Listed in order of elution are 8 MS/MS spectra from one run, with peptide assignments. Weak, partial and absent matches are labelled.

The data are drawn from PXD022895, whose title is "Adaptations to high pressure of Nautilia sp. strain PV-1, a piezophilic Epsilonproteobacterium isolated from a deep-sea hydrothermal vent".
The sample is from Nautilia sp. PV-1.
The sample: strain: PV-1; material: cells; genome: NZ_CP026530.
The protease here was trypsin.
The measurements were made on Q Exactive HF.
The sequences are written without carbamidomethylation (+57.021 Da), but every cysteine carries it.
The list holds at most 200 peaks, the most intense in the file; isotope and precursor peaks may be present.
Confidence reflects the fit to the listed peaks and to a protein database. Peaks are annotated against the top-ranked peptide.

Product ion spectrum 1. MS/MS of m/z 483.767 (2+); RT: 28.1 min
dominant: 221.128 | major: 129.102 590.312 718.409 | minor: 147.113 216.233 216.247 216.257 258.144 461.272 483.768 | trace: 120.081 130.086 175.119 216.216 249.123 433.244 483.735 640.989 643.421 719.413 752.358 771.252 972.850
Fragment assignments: 147.11 (y1), 461.27 (y4), 590.31 (y5), 718.41 (y6), 433.24 (y7^2), 249.12 (b2), 129.10 (y1-H2O), 130.09 (y1-NH3), 258.14 (y2-NH3), 221.13 (a2), 483.77 (precursor^2), 120.08 (F immonium), 719.41 (y6 M+1)
Interpretation: TFKESVQK
Reliability: fairly confident, 95%

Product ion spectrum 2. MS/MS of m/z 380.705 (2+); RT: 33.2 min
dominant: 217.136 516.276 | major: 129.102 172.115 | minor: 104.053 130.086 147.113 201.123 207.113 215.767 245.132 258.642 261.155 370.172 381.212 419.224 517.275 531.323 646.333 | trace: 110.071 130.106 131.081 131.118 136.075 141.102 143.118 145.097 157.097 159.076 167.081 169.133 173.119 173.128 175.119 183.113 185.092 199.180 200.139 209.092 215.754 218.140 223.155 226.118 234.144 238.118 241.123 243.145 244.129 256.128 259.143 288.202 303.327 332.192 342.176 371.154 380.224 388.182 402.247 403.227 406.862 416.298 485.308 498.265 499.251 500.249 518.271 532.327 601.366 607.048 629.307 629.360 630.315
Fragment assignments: 147.11 (y1), 261.16 (y2), 332.19 (y3), 419.22 (y4), 516.28 (y5), 258.64 (y5^2), 629.36 (y6), 245.13 (b2), 129.10 (y1-H2O), 130.09 (y1-NH3), 243.15 (y2-H2O), 244.13 (y2-NH3), 498.27 (y5-H2O), 499.25 (y5-NH3), 217.14 (a2), 131.08 (internal SA-CO), 157.10 (internal PS-CO), 159.08 (internal SA), 167.08 (internal PS-H2O), 185.09 (internal PS), 238.12 (internal PSA-H2O), 256.13 (internal PSA), 370.17 (internal PSAN), 104.05 (M immonium), 130.11 (y1-H2O M+1), 218.14 (a2 M+1), 259.14 (y5^2 M+1), 500.25 (y5-NH3 M+1), 517.28 (y5 M+1)
Interpretation: MLPSANK
Reliability: confident, 98%

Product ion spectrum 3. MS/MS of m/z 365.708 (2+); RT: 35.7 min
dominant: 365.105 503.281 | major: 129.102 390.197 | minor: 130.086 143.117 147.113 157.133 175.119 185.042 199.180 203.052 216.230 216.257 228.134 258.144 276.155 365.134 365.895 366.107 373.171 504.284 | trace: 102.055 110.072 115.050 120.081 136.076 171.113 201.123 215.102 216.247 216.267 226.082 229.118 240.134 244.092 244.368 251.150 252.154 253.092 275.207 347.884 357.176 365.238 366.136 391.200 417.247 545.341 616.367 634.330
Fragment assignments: 147.11 (y1), 276.16 (y2), 390.20 (y3), 503.28 (y4), 616.37 (y5), 115.05 (b2), 228.13 (b3), 129.10 (y1-H2O), 130.09 (y1-NH3), 258.14 (y2-H2O), 373.17 (y3-NH3), 143.12 (internal GI-CO), 171.11 (internal GI), 226.08 (internal NE-H2O), 244.09 (internal NE), 357.18 (internal INE), 102.06 (E immonium), 391.20 (y3 M+1), 504.28 (y4 M+1)
Interpretation: GGIINEK
Reliability: fairly confident, 90%

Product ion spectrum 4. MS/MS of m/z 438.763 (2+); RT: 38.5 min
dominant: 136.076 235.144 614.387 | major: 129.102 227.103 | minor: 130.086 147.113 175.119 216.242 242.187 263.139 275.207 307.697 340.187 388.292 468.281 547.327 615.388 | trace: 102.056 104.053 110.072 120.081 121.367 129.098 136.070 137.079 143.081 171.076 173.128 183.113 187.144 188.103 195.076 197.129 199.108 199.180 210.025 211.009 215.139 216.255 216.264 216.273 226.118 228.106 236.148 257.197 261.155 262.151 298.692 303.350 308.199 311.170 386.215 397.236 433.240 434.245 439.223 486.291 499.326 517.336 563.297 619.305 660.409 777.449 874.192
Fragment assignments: 147.11 (y1), 275.21 (y2), 388.29 (y3), 517.34 (y4), 614.39 (y5), 307.70 (y5^2), 777.45 (y6), 263.14 (b2), 129.10 (y1-H2O), 130.09 (y1-NH3), 257.20 (y2-H2O), 499.33 (y4-H2O), 298.69 (y5-H2O^2), 235.14 (a2), 199.11 (internal PE-CO), 227.10 (internal PE), 242.19 (internal IK), 340.19 (internal PEI), 468.28 (internal PEIK), 102.06 (E immonium), 136.08 (Y immonium), 137.08 (Y immonium M+1), 228.11 (internal PE M+1), 236.15 (a2 M+1), 308.20 (y5^2 M+1), 615.39 (y5 M+1)
Interpretation: VYPEIKK
Reliability: confident, 98%

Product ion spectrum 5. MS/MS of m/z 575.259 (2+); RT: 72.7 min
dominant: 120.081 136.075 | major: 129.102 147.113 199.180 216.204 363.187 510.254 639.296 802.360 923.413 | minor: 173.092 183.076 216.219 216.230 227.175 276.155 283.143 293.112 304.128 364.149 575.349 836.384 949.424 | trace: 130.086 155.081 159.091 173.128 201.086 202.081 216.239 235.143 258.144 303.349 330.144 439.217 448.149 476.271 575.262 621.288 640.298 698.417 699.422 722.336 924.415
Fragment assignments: 147.11 (y1), 276.16 (y2), 439.22 (y3), 510.25 (y4), 639.30 (y5), 802.36 (y6), 949.42 (y7), 201.09 (b2), 129.10 (y1-H2O), 130.09 (y1-NH3), 258.14 (y2-H2O), 621.29 (y5-H2O), 183.08 (b2-H2O), 330.14 (b3-H2O), 173.09 (a2), 293.11 (internal YE), 364.15 (internal YEA), 120.08 (F immonium), 136.08 (Y immonium), 640.30 (y5 M+1)
Interpretation: EAFYEAYEK
Reliability: confident, 99%

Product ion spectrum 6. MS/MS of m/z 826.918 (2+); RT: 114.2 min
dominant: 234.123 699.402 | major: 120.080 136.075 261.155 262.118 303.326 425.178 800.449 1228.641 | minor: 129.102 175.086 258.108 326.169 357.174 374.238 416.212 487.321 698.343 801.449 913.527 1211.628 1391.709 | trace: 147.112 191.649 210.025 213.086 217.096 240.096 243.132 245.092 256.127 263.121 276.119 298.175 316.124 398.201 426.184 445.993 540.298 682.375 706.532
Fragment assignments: no ion series assigned
Interpretation: no reliable match

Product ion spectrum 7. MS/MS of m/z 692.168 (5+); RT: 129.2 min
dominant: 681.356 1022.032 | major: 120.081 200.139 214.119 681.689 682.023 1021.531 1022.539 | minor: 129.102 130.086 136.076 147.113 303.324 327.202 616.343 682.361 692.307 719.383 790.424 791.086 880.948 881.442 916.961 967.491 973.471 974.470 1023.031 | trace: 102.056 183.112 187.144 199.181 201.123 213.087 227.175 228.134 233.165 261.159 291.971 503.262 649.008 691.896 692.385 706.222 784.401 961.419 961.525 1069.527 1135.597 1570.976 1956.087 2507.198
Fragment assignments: no ion series assigned
Interpretation: unidentified

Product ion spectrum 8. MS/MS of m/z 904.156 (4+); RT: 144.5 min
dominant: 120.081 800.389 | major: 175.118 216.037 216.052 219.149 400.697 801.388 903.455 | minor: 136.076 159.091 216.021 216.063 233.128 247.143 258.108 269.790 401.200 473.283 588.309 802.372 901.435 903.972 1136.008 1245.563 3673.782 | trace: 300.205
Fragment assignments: no ion series assigned
Interpretation: unknown